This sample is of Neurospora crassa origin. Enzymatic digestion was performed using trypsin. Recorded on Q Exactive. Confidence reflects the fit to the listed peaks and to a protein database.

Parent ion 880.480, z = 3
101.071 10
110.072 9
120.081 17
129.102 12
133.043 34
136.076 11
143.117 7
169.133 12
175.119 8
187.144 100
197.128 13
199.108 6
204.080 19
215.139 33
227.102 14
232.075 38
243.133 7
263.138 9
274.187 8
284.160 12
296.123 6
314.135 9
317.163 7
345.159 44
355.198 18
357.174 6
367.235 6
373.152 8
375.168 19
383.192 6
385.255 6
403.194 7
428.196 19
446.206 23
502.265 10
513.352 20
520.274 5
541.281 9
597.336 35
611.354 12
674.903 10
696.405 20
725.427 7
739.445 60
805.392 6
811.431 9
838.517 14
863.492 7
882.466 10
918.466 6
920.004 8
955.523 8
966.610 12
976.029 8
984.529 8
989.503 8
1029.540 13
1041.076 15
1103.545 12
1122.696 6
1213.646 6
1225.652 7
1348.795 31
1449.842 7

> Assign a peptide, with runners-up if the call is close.
TIC(+57.02)AILENFQTPEGVKVPEPLRK (confidence 99%)

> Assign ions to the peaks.
immonium Q (101.071) | immonium F (120.081) | y1-H2O (129.102) | immonium C(cam) (133.043) | a2 (187.144) | b2-H2O (197.128) | internal TP (199.108) | internal C(+57.02)A-CO (204.080) | b2 (215.139) | internal PE (227.102) | internal C(+57.02)A (232.075) | internal LE (243.133) | internal IC(+57.02)A (345.159) | internal LEN (357.174) | b3 (375.168) | internal PEGV (383.192) | b4-H2O (428.196) | b4 (446.206) | y4 (513.352) | b5-H2O (541.281) | y12 2+ (674.903) | y13 2+ (725.427) | y6 (739.445) | y7 (838.517) | y16 2+ (920.004) | y8 (966.610) | y17-NH3 2+ (976.029) | y17 2+ (984.529) | y18 2+ (1041.076) | y10 (1122.696) | y12 (1348.795) | y13 (1449.842)